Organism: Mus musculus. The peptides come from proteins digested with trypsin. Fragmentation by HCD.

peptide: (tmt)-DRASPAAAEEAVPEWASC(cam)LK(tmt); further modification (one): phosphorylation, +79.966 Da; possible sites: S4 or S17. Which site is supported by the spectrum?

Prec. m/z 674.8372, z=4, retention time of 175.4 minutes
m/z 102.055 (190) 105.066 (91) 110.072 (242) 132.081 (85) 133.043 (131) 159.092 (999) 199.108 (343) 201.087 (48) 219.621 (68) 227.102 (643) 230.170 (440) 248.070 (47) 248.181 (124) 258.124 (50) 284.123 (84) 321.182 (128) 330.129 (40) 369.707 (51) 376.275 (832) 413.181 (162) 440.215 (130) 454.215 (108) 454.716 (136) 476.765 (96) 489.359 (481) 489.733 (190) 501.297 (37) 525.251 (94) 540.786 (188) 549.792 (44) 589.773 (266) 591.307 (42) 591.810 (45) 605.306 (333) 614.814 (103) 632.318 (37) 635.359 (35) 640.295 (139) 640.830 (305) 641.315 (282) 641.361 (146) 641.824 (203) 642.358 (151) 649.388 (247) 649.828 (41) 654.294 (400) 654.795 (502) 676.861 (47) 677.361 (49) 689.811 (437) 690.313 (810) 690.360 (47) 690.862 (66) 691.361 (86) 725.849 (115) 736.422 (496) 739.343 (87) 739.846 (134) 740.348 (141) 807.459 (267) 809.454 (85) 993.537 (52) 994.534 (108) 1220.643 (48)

The modification resides on S4; written in full, (tmt)-DRAS(ph)PAAAEEAVPEWASC(cam)LK(tmt). The ions b10 2+ at 654.294, b11 2+ at 689.811 and y4 at 736.422 fit S4 and not S17.

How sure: 99%
Fragment ions: 102.06: imm. E; 133.04: imm. C(cam); 159.09: imm. W; 199.11: int PE-CO; 201.09: int AE; 227.10: int PE; 230.17: cleaved tag; 248.07: int SC(cam); 258.12: int WA; 321.18: b4-H3PO4 2+; 330.13: int AEE; 369.71: b5-H3PO4 2+; 376.28: y1; 413.18: int PEW; 440.22: int PAAAE; 454.22: b6 2+; 489.36: y2; 489.73: b7 2+; 501.30: b2; 525.25: b8 2+; 540.79: b9-H3PO4 2+; 589.77: b9 2+; 605.31: b10-H3PO4 2+; 640.83: b11-H3PO4 2+; 641.36: b4-H3PO4; 649.39: y3; 654.29: b10 2+; 654.80: b10 2+ M+1; 689.81: b11 2+; 690.36: b12-H3PO4 2+; 690.86: b12-H3PO4 2+ M+1; 691.36: b12-H3PO4 2+ M+2; 736.42: y4; 807.46: y5; 993.54: y6